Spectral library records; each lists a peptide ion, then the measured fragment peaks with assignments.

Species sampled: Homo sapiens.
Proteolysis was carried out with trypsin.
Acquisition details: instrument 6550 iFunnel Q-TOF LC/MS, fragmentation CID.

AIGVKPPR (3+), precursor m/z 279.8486
61.05 : 10 / 70.06 : 26 "imm(P)" / 72.08 : 36 "imm(V)" / 84.08 : 36 / 86.10 : 69 "imm(L/I)" / 110.07 : 12 /
129.10 : 100 / 130.09 : 8 / 143.56 : 11 / 147.11 : 8 / 157.13 : 40 "a2" / 185.13 : 30 "b2" /
201.12 : 50 / 204.12 : 8 / 218.15 : 14 / 229.12 : 12 / 230.79 : 8 / 240.65 : 8 "y4-NH3++" /
244.88 : 14 / 249.16 : 43 "y4++" / 255.49 : 13 / 259.11 : 16 / 259.60 : 10 / 265.81 : 9 /
266.13 : 26 / 266.41 : 12 / 266.48 : 10 / 269.16 : 14 / 270.48 : 14 / 272.18 : 11 "y2" /
306.19 : 11 / 320.08 : 9 / 327.21 : 62 "y6++" / 327.71 : 32 / 331.23 : 29 / 369.22 : 22 "y3" /
383.75 : 17 "y7++" / 384.25 : 12 / 384.70 : 20 / 497.32 : 12 "y4"
Conf.: 95%

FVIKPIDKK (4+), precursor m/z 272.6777
55.05 : 5 / 69.07 : 4 / 70.06 : 15 "imm(P)" / 72.08 : 39 "imm(V)" / 84.08 : 11 "imm(K-NH3)" / 86.10 : 25 "imm(L/I)" /
103.06 : 4 / 120.08 : 100 "imm(F)" / 129.10 : 33 "y1-H2O" / 147.11 : 7 "y1" / 173.78 : 4 / 183.15 : 5 /
185.17 : 4 / 187.11 : 5 "y3-NH3++" / 195.62 : 4 "y3++" / 200.79 : 5 "y5+++" / 212.66 : 3 / 219.15 : 8 "a2" /
220.15 : 3 / 230.13 : 3 / 247.14 : 5 "b2" / 259.43 : 4 / 268.42 : 5 / 275.20 : 3 /
281.19 : 17 "y7+++" / 281.52 : 8 / 288.20 : 5 / 292.68 : 3 / 300.69 : 4 "y5++" / 305.14 : 3 /
314.21 : 16 "y8+++" / 339.71 : 4 / 348.21 : 3 / 355.73 : 3 "y6-H2O++" / 364.73 : 13 "y6++" / 390.23 : 3 "y3" /
421.28 : 7 "y7++" / 474.29 : 3 / 600.37 : 10 "y5" / 601.38 : 4
Conf.: 95%

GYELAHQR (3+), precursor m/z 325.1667
72.08 : 41 / 84.04 : 6 "imm(E-H2O)" / 86.09 : 15 "imm(L/I)" / 110.07 : 7 "imm(H)" / 130.09 : 7 / 136.07 : 41 "imm(Y)" /
173.06 : 6 / 175.12 : 13 "y1" / 188.07 : 6 / 193.10 : 100 "a2" / 197.13 : 6 / 215.14 : 13 /
220.62 : 13 "y3++" / 221.09 : 25 "b2" / 234.14 : 7 / 248.13 : 6 / 256.15 : 8 / 265.11 : 8 /
278.64 : 6 / 303.18 : 14 "y2" / 306.16 : 19 "y7+++" / 307.16 : 7 / 310.13 : 7 / 312.68 : 12 "y5++" /
316.68 : 7 / 319.16 : 5 "p-H2O+++" / 368.20 : 61 "y6-H2O++" / 374.24 : 9 / 377.20 : 45 "y6++" / 394.20 : 6 /
400.22 : 8 / 403.73 : 17 / 405.20 : 6 / 419.20 : 6 / 435.23 : 6 / 439.25 : 23 /
439.74 : 6 / 458.74 : 14 "y7++" / 478.76 : 6 / 511.27 : 11 "y4"
Conf.: 99%